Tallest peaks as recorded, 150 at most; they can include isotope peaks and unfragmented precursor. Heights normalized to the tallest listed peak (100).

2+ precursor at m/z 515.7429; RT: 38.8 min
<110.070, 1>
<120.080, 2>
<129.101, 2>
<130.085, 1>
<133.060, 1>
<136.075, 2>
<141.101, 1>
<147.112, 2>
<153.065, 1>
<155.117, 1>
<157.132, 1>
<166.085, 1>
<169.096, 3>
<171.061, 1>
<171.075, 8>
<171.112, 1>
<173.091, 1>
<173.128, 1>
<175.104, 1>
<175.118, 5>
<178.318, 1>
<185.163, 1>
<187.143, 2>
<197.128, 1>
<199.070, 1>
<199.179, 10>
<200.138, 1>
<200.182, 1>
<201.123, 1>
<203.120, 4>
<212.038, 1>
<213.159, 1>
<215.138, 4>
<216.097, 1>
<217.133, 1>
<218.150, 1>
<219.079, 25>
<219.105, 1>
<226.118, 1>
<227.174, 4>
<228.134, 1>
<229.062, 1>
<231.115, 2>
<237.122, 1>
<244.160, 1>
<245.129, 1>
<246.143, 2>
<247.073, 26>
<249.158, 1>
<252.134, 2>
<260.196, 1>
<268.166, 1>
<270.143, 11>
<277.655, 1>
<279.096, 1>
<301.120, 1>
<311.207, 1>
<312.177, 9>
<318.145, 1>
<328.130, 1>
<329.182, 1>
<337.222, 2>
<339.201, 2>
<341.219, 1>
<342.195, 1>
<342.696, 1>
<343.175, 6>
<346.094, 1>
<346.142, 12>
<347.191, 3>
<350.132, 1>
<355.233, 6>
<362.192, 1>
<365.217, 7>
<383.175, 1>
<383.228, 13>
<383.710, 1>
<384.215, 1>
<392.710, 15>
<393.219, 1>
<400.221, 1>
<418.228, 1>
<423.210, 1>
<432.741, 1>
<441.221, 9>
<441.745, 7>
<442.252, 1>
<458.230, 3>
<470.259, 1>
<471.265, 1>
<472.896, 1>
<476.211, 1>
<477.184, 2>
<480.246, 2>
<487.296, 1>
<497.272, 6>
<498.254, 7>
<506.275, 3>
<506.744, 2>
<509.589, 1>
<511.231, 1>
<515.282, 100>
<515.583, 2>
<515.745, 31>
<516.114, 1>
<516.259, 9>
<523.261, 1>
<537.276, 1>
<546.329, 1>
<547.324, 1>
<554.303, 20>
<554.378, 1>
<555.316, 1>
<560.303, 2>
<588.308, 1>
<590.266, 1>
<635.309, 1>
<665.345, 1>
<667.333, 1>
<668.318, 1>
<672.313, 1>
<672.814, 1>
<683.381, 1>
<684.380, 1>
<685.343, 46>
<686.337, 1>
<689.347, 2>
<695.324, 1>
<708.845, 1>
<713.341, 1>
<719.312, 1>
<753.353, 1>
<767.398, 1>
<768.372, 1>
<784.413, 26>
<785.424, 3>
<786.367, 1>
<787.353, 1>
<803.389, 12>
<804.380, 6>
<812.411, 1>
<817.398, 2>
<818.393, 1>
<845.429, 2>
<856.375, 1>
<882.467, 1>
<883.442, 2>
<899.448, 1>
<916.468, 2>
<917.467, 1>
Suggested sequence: DMVMLQ[Deamidated]HR
P(correct): 0.99
Next best: none close
Elemental formula: C42H71N13O13S2
Calculated mass: 1029.4736 Da
Precursor mass error: -2.3 ppm
Share of listed intensity explained: 44%
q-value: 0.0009
Order not shown by the fragments: none
Peak assignments: immonium H 110.070 | y1 175.118 | internal-MV-28 203.120 | a2 219.079 | b2-18 229.062 | internal-MV 231.115 | internal-ML 245.129 | b2 247.073 | y4(2+) 277.655 | y2 312.177 | a3 318.145 | b3-18 328.130 | y5(2+) 343.175 | b3 346.142 | y6(2+) 392.710 | y3-18 423.210 | y3 441.221 | y7(2+) 458.230 | b4 477.184 | internal-MLQ[Deamidated]H 511.231 | p(2+) 515.745 | y4-17 537.276 | y4 554.303 | b5 590.266 | y5-17 668.318 | y5 685.343 | b6 719.312 | y6 784.413 | b7 856.375

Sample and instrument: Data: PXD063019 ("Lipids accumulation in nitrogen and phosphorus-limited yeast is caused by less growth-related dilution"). The study covers Yarrowia lipolytica and Rhodotorula toruloides. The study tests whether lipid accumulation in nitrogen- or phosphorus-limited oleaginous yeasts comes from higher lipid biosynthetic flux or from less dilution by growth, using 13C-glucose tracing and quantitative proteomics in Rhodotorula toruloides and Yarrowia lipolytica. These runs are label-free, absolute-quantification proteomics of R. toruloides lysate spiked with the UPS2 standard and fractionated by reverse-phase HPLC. Recorded for this sample: strain: IFO0880; material: cells; method: label-free data-dependent acquisition, Orbitrap Fusion Lumos. Digestion was done with trypsin. MS2 fragmentation method: HCD.